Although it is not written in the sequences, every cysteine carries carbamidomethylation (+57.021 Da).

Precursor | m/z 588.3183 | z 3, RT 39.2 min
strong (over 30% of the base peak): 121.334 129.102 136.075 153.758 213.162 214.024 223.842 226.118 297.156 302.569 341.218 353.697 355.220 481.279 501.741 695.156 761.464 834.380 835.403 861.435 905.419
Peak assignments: 226.12 int GAP, 297.16 int GAPA, 501.74 y10++, 761.46 b8, 834.38 y8, 905.42 y9
Sequences that fit:
1. IGIIHVGAPAGGMNQATR, 0.60
2. something else, 0.40
Observed mass: 1761.933 Da

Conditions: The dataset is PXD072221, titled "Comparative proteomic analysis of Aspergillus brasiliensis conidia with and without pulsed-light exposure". Taxon: Aspergillus brasiliensis CBS 101740. Sample conditions: strain: CBS 101740; material: conidia; treatment: pulsed light; dose: 1.24 J/cm2. Protein cleavage by trypsin. Measurements were performed with Q Exactive HF as the instrument.